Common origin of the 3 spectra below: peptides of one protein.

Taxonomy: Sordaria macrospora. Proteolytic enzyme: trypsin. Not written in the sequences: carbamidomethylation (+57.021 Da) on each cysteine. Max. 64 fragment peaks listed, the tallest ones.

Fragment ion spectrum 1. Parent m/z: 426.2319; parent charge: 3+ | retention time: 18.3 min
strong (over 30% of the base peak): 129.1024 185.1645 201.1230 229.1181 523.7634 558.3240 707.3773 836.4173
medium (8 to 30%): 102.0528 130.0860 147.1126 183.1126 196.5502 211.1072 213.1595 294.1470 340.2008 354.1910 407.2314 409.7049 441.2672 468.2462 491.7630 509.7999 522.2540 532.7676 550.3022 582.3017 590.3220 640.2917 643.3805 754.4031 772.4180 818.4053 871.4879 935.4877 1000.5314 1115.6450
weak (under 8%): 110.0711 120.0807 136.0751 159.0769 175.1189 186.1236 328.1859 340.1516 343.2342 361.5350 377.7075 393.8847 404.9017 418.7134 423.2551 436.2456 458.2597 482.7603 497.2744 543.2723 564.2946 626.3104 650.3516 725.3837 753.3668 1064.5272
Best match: IVEVEGKDLM[Oxidation]K 0.99
Peaks accounted for:
129.1024,y(1)-H2O
130.0860,y(1)-NH3
147.1126,y(1)
185.1645,a(2)
186.1236,internal-GK
201.1230,internal-VE-CO
211.1072,internal-VE-H2O
213.1595,b(2)
229.1181,internal-VE
294.1470,y(2)
328.1859,internal-VEV
343.2342,y(3)-CH4SO
354.1910,y(6)++
404.9017,parent-CH4SO+++
407.2314,y(3)
409.7049,y(7)-H2O++
418.7134,y(7)++
423.2551,b(4)-H2O
436.2456,y(8)-CH4SO++
441.2672,b(4)
458.2597,y(4)-CH4SO
468.2462,y(8)++
522.2540,y(4)
523.7634,y(9)-H2O++
532.7676,y(9)++
550.3022,y(10)-CH4SO++
582.3017,y(10)++
643.3805,y(6)-CH4SO
650.3516,y(5)
707.3773,y(6)
772.4180,y(7)-CH4SO
818.4053,y(7)-H2O
836.4173,y(7)
871.4879,y(8)-CH4SO
935.4877,y(8)
1000.5314,y(9)-CH4SO
1064.5272,y(9)

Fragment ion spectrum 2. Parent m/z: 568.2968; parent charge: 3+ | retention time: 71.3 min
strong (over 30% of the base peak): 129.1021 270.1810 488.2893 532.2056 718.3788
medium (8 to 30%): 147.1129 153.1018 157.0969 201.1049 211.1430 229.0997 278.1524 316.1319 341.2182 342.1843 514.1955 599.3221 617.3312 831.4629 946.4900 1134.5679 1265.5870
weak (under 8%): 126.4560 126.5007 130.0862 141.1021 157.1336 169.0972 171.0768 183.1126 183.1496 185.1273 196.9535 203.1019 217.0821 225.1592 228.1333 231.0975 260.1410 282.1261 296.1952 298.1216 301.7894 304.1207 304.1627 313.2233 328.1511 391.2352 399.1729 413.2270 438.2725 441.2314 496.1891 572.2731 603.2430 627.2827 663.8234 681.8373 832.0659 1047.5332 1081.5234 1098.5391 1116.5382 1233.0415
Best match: GVLAPMSTDITEPLMK 0.99
Peaks accounted for:
129.1021,a(2)
130.0862,y(1)-NH3
141.1021,internal-AP-CO
147.1129,y(1)
157.0969,b(2)
157.1336,internal-LA-CO
169.0972,internal-AP
183.1496,internal-PL-CO
185.1273,internal-LA
201.1049,internal-PM-CO
203.1019,internal-TE-CO
211.1430,internal-PL
217.0821,internal-TD
229.0997,internal-PM
231.0975,internal-TE
260.1410,y(2)-H2O
270.1810,b(3)
278.1524,y(2)
298.1216,internal-PMS-H2O
313.2233,a(4)
316.1319,internal-PMS
328.1511,internal-TEP
341.2182,b(4)
342.1843,internal-PLM
391.2352,y(3)
438.2725,b(5)
441.2314,internal-ITEP
488.2893,y(4)
532.2056,internal-PMSTD
599.3221,y(5)-H2O
617.3312,y(5)
681.8373,y(12)++
718.3788,y(6)
831.4629,y(7)
946.4900,y(8)
1047.5332,y(9)
1134.5679,y(10)

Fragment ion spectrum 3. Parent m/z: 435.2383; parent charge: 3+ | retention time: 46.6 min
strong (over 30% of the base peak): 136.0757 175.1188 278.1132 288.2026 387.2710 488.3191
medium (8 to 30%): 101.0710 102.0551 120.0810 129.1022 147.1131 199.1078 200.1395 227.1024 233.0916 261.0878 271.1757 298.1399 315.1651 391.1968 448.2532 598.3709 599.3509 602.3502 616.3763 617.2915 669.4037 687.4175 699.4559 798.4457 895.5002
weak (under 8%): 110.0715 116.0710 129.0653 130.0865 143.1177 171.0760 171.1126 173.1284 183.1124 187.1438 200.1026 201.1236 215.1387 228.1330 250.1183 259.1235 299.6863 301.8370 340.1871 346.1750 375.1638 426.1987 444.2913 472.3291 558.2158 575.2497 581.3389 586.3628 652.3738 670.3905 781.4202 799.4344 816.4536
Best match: YNIPEAQTVIR 0.99
Peaks accounted for:
101.0710,imm Q
102.0551,imm E
136.0757,imm Y
173.1284,internal-TV-CO
175.1188,y(1)
183.1124,internal-TV-H2O
199.1078,internal-PE-CO
200.1026,internal-AQ
200.1395,internal-NI-CO
201.1236,internal-TV
227.1024,internal-PE
228.1330,internal-NI
250.1183,a(2)
261.0878,b(2)-NH3
271.1757,y(2)-NH3
278.1132,b(2)
288.2026,y(2)
298.1399,internal-PEA
299.6863,y(5)-H2O++
340.1871,internal-IPE
387.2710,y(3)
391.1968,b(3)
426.1987,internal-PEAQ
448.2532,y(8)-H2O++
488.3191,y(4)
598.3709,y(5)-H2O
599.3509,y(5)-NH3
616.3763,y(5)
617.2915,b(5)
669.4037,y(6)-H2O
670.3905,y(6)-NH3
687.4175,y(6)
798.4457,y(7)-H2O
799.4344,y(7)-NH3
816.4536,y(7)
895.5002,y(8)-H2O

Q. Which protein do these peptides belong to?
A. Saccharopine dehydrogenase [NADP(+), L-glutamate-forming] (SMACR_02595, A0A8S9A061).

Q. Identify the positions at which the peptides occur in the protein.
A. IVEVEGKDLMK (188-198), YNIPEAQTVIR (226-236), GVLAPMSTDITEPLMK (409-424).

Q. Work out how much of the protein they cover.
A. A total of 38 of 440 residues (9%).